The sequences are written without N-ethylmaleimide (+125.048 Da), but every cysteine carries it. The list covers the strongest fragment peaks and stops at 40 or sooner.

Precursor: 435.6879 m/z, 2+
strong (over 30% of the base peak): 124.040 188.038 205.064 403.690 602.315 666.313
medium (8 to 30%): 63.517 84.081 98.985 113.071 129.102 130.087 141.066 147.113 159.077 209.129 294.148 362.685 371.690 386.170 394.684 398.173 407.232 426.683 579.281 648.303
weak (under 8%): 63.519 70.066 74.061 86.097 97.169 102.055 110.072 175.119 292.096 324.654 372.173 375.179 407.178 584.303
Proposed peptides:
1. GM[+15.9949]SGDLM[+15.9949]K (prob. 99%)
PTMs: oxidation on M2 and oxidation on M7
Calculated mass: 869.3623 Da
Precursor mass error: -1.2 ppm
Intensity explained: 54%
Bond coverage: 6 of 7
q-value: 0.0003
Order not shown by the fragments: G4-D5
Annotated peaks: [(84.08, "imm K-NH3"), (86.10, "imm L/I"), (129.10, "y1-H2O"), (130.09, "y1-NH3"), (141.07, "b2-CH4SO"), (147.11, "y1"), (205.06, "b2"), (292.10, "b3"), (294.15, "y2"), (324.65, "y6-H2O++"), (375.18, "y7-CH4SO++"), (398.17, "y7-H2O++"), (403.69, "precursor-CH4SO++"), (407.18, "y7++"), (407.23, "y3"), (426.68, "precursor-H2O++"), (579.28, "y5"), (602.32, "y6-CH4SO"), (648.30, "y6-H2O"), (666.31, "y6")]

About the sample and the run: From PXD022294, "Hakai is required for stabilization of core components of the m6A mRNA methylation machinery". Taxon: Drosophila melanogaster. Conditions of this sample: strain: S2R+; material: cells; genotype: control knockdown (lacZ dsRNA). The digesting enzyme was trypsin. Instrument and fragmentation method: Q Exactive Plus, HCD.